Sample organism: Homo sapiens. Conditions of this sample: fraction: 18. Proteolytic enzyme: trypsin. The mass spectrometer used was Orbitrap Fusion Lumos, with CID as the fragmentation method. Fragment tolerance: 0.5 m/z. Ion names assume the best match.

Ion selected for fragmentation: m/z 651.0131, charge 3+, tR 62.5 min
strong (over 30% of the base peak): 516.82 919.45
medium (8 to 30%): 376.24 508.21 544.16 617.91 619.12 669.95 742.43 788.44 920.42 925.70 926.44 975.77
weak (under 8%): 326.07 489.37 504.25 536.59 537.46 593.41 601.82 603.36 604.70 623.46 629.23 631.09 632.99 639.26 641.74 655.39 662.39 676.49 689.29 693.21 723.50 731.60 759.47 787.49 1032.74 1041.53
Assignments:
* 376.24 = y1+
* 489.37 = y2+
* 603.36 = y3+
* 731.60 = y4+
* 1032.74 = y7+
* 516.82 = y7++
* 662.39 = b6+
* 537.46 = b11++
* 788.44 = b15++ or b8-H2O+
* 919.45 = b9+ or y15++
Sequence: (+42.01)-AHSPVQSGLPGM(+15.99)QNLK(+229.16) (prob. 99%)
Calculated mass: 1950.0196 Da; Precursor mass error: -1.1 ppm; Measured neutral mass: 1950.017 Da; Order taken from the database: A1-Q6, S7-L9, P10-G11